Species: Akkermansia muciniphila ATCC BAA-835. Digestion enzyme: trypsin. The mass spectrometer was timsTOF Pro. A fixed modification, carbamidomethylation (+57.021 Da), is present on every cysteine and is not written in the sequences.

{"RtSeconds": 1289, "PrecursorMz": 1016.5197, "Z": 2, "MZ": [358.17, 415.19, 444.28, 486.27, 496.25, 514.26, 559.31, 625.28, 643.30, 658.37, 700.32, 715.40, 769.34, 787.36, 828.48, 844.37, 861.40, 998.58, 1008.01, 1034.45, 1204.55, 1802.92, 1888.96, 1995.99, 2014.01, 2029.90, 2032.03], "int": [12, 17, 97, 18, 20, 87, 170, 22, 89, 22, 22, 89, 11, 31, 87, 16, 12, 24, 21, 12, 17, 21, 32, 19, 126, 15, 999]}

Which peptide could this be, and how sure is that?
AASQGVEGSGW[Trp->Kynurenin]GILGVDPISK, 90%

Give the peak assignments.
2032.03 → precursor
559.31 → y5
444.28 → y4
643.30 → b7
715.40 → y7
514.26 → b6
828.48 → y8
787.36 → b9
998.58 → y10
658.37 → y6
700.32 → b8
1802.92 → y18
1008.01 → precursor-17^2+
496.25 → b6-18
486.27 → a6
415.19 → b5
1204.55 → b13
844.37 → b10
1034.45 → b11
358.17 → b4
769.34 → b9-18

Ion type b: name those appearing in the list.
b4, b5, b6, b7, b8, b9, b10, b11 and b13.

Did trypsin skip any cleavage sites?
Zero missed sites.

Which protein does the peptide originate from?
Superoxide dismutase (Amuc_1592, B2ULM5), residues 129 to 149.

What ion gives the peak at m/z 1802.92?
You are looking at y18 at m/z 1802.92, which corresponds to the last 18 residues (QGVEGSGWGILGVDPISK), charge 1+.